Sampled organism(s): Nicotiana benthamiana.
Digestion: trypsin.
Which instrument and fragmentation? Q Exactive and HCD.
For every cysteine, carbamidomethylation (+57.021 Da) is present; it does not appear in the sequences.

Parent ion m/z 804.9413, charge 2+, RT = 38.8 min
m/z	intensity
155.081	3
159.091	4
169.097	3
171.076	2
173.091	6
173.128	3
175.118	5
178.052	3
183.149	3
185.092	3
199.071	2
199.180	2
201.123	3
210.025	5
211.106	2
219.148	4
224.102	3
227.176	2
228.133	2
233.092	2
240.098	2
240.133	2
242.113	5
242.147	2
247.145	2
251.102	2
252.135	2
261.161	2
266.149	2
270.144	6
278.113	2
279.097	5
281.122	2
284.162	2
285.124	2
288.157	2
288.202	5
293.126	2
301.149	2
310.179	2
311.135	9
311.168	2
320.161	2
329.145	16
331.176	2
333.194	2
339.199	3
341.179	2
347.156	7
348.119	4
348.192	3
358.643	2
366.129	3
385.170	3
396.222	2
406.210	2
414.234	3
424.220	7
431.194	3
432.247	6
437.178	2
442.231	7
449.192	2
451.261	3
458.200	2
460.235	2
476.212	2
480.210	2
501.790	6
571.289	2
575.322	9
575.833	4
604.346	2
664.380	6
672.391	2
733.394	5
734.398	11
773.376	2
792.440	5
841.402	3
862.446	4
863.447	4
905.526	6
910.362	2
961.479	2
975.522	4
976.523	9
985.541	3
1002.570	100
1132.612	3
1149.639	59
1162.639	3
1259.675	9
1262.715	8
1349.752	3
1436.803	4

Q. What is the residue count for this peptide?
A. Peptide length = 14 residues.

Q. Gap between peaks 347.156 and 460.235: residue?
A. The residue matching the gap of 113.079 is leucine or isoleucine (L/I), residue mass 113.084.

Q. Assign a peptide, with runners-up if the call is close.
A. ATSSIFPLQNVYIR
Match confidence: firm, 99%

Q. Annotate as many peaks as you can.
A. b2-H2O = 155.081, b2 = 173.091, int(SI-CO) = 173.128, y1 = 175.118, int(SI) = 201.123, b3-H2O = 242.113, int(LQ) = 242.147, int(IF) = 261.161, int(SSI-H2O) = 270.144, int(SSI) = 288.157, y2 = 288.202, b4-H2O = 329.145, int(PLQ) = 339.199, b4 = 347.156, int(SIF) = 348.192, a5 = 432.247, b5-H2O = 442.231, y3 = 451.261, b5 = 460.235, y8++ = 501.790, y9++ = 575.322, y5 = 664.380, y6 = 792.440, y7 = 905.526, y8-NH3 = 985.541, y8 = 1002.570, y9-NH3 = 1132.612, y9 = 1149.639, y10 = 1262.715, y11 = 1349.752, y12 = 1436.803

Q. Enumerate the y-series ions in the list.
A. y1, y2, y3, y5, y6, y7, y8, y9, y10, y11 and y12.

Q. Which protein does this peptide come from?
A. Small ribosomal subunit protein eS1 (cyc07, Q285L8, Nicotiana tabacum), residues 200 to 213 (not unique: other genes encoding it, 4).

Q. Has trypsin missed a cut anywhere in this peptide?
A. Zero missed sites.